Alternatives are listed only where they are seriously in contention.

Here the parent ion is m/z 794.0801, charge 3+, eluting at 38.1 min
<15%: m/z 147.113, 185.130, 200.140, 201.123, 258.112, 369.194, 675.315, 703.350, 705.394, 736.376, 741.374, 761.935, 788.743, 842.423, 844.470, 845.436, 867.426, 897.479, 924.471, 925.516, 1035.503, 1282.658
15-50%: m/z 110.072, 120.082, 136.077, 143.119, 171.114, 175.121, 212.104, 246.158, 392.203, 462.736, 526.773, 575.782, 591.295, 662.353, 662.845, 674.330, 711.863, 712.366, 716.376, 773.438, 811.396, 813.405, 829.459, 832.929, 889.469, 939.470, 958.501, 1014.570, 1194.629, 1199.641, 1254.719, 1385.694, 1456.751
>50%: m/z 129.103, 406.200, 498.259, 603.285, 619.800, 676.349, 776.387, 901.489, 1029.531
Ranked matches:
1. RPDYAAHLAGEGLAELLGNADAR (0.99)
Mods: none
Formula: C102H162N32O34
Theoretical neutral mass: 2379.1931 Da
Precursor error: +10.6 ppm
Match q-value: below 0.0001
Protein: DNA primase (dnaG, A0A4P6HQK6)
Order not shown by the fragments: R1-D3, Y4-A5, G18-D21
Peak assignments:
imm H 110.072
imm Y 136.077
int GL-CO 143.119
int GL 171.114
y1 175.121
int LA 185.130
y2 246.158
b4-NH3^2 258.112
b3 369.194
b7^2 406.200
b8^2 462.736
b9^2 498.259
b10^2 526.773
b11^2 591.295
b5 603.285
b12^2 619.800
b6 674.330
b13^2 676.349
b14-NH3^2 703.350
b14^2 711.863
b14^2 M+1 712.366
y7 716.376
b15^2 776.387
b7 811.396
y8 829.459
b16^2 832.929
y17-NH3^2 845.436
b17^2 889.469
b8 924.471
y9 958.501
y10 1029.531
b10-NH3 1035.503
y12 1199.641
y14 1385.694
y15 1456.751

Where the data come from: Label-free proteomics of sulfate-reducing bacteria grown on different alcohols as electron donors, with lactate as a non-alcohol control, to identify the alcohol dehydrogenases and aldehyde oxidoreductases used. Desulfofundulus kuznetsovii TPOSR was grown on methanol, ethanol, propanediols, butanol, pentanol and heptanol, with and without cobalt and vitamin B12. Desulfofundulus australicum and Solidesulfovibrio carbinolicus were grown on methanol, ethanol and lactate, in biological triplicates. Enzyme used for proteolysis: trypsin. Fragmentation: HCD; instrument: Orbitrap Exploris 480.